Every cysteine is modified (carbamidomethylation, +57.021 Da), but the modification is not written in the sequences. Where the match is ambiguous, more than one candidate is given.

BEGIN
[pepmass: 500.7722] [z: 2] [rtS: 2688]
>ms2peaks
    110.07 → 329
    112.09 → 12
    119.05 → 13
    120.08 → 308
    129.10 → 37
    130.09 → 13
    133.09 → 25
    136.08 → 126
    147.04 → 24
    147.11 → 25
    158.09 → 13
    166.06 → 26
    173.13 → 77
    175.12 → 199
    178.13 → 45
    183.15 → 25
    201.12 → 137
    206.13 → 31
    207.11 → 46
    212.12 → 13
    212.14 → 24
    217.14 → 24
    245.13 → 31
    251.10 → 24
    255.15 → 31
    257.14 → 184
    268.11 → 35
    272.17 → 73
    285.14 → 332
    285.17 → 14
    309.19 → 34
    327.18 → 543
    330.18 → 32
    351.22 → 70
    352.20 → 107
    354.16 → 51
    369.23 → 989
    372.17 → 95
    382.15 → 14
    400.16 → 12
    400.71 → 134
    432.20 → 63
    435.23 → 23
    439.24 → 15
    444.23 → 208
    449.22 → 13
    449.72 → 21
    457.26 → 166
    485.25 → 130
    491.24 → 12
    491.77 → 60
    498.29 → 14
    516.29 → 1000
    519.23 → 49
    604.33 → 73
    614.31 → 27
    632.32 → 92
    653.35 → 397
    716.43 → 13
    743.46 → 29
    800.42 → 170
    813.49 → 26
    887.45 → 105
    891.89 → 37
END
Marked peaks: 110.07 imm. H | 112.09 imm. R-NH3 | 120.08 imm. F | 158.09 y1-NH3 | 173.13 a2 | 175.12 y1 | 201.12 b2 | 217.14 int. FP-CO | 245.13 int. FP | 255.15 y2-NH3 | 257.14 int. FH-CO | 272.17 y2 | 285.14 int. FH | 327.18 y5++ | 330.18 b3-H2O | 351.22 y3-H2O | 352.20 y3-NH3 | 354.16 int. SFH-H2O | 369.23 y3 | 372.17 int. SFH | 400.71 y6++ | 432.20 int. FHF | 435.23 y7-H2O++ | 444.23 y7++ | 457.26 a4 | 485.25 b4 | 491.77 precursor-H2O++ | 498.29 y4-H2O | 516.29 y4 | 519.23 int. SFHF | 604.33 a5 | 614.31 b5-H2O | 632.32 b5 | 653.35 y5 | 800.42 y6 | 887.45 y7
Proposed sequence: LSFHFPPR
Match probability: 99%
Modified residues: none; Molecular formula: C49H69N13O10; Calculated mass: 999.5290 Da; Precursor error: +0.8 ppm; Matched intensity: 89%; Order not fixed by the main ion series: none

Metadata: The sample comes from Homo sapiens. Fragmentation: HCD.